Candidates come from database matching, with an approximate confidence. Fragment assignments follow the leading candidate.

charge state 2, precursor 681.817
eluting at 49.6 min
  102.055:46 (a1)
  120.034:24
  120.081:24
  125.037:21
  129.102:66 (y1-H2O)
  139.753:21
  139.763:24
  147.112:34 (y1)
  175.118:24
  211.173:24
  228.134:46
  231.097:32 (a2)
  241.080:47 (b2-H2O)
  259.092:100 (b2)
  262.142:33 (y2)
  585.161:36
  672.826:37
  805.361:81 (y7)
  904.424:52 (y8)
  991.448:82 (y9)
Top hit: EEISVEDEAVDK
How sure: very strong
Could also be: -
Mods: none | Calculated mass: 1361.6198 Da | Bond coverage: 6 of 11 | Protein: Neutral alpha-glucosidase C (Ganc, Q8BVW0)

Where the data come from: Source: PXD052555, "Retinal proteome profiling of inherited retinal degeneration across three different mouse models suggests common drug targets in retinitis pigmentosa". Sample from Mus musculus. Sample conditions: material: retina; genotype: wild type; health: healthy; time: postnatal day 38; setting: dark rearing to postnatal day 28, then cyclic light rearing for 9 days; sex: male. Protease for the digest: trypsin. Instrument: Q Exactive, HCD.